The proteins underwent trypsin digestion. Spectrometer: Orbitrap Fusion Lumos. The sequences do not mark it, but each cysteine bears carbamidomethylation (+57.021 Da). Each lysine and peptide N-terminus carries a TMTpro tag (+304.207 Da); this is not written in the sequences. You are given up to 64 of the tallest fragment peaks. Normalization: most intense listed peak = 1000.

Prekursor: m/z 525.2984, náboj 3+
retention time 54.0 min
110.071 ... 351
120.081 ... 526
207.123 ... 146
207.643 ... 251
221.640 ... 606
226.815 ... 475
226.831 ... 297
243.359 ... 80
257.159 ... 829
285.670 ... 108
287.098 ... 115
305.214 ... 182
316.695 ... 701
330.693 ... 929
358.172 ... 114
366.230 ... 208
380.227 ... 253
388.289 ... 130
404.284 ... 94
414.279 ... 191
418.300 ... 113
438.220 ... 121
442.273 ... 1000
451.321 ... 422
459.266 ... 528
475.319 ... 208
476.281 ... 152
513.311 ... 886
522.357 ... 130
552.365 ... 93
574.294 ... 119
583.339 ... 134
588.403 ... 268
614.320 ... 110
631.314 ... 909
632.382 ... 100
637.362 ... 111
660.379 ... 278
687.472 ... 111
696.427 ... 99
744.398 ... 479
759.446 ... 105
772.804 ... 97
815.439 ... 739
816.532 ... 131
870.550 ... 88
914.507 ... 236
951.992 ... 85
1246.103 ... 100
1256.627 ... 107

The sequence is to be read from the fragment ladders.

The precursor, m/z 525.2984 with charge state 3+, has neutral mass 1572.873 Da.

y series, C-terminal end first, starting from the mass of water plus a proton (19.018):
y? 459.266: +440.248 = a gap, not read here
y? 574.294: +115.028 = D
y? 631.314: +57.020 = G
y? 744.398: +113.084 = L/I
y? 815.439: +71.041 = A
y? 914.507: +99.068 = V
Going from the last y ion to the whole peptide (MH+): 659.37 = a gap, not read here

b ions read from the N-terminal end; the starting point is a proton (1.007):
b1 442.273: +441.266 = H with the terminal +304.21
b2 513.311: +71.038 = A
b3 660.379: +147.068 = F
b4 759.446: +99.067 = V

Putting the steps together: HAFVALGD(440.248 Da). This is not a full sequence. L = Leu or Ile.

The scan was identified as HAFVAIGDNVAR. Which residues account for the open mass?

NVAR accounts for the 440.248 gap (calc. 440.250).
Whole peptide: calculated 1572.870 Da, measured 1572.873.

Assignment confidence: 0.99
Interpreted peaks:
459.266  y4
574.294  y5 +D
631.314  y6 +G
744.398  y7 +I
815.439  y8 +A
914.507  y9 +V
442.273  b1 +H
221.640  b1^2
513.311  b2 +A
257.159  b2^2
660.379  b3 +F
330.693  b3^2
759.446  b4 +V
380.227  b4^2
414.279  a1
632.382  a3
287.098  internal-GDN
110.071  Imm-H
120.081  Imm-F
305.214  intact tag